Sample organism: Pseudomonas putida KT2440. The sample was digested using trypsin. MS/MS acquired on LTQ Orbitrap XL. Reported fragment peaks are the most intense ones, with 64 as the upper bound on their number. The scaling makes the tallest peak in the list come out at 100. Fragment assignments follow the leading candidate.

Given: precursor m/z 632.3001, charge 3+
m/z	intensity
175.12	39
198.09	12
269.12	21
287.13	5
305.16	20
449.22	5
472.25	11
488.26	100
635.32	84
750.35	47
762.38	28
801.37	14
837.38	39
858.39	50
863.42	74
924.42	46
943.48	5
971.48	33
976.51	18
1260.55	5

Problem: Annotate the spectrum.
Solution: 175.12 = y(1); 488.26 = y(4); 635.32 = y(5); 750.35 = y(6); 801.37 = b(7); 837.38 = y(7); 858.39 = b(8); 924.42 = y(8); 943.48 = a(9); 971.48 = b(9)

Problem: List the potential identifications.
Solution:
1. GDTERLEGLSSDFGQQR [0.99]
Probable co-eluting peptide: AGSALTAEIGNMK, charge 2, m/z 631.82; its peaks: 287.13 = b(4); 449.22 = y(4); 762.38 = y(7); 863.42 = y(8); 976.51 = y(9)